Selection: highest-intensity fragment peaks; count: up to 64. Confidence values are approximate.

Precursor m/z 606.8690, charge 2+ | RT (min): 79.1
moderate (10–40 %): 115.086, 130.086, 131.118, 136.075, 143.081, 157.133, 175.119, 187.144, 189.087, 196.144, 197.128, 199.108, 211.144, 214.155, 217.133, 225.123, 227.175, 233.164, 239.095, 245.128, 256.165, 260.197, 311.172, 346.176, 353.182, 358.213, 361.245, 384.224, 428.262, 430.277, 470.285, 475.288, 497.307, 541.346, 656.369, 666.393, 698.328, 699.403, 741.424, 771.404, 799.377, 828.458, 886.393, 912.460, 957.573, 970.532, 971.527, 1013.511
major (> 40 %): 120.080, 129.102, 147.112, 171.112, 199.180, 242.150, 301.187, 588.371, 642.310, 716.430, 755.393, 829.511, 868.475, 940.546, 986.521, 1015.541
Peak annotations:
115.086 → a2
129.102 → y1-H2O
130.086 → y1-NH3
143.081 → b2
147.112 → y1
256.165 → b3
260.197 → y2
361.245 → y3
384.224 → b4
470.285 → y8-H2O^2+
475.288 → y4
497.307 → b5
588.371 → y5
699.403 → y6-NH3
716.430 → y6
829.511 → y7
940.546 → y8-NH3
957.573 → y8
Proposed peptide: AALQLQLNTIK, 99%
PTMs: none
Formula: C54H97N15O16
Theoretical neutral mass: 1211.7238 Da
Intensity explained: 32%
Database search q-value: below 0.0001
Protein match: Dystonin (DST, Q03001)
Protein positions: 4923-4933
Protein's organism: Homo sapiens
Neutral mass: 1211.723 Da

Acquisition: This sample is of Homo sapiens origin. Sample conditions: strain: OSU-CLL; material: cells; treatment: alkyne-tagged analog 19; time: 2 h; extract: click-chemistry biotin azide streptavidin pull-down, tryptic digest. Proteolysis was carried out with trypsin. Instrument: Orbitrap Fusion Lumos (fragmentation by HCD).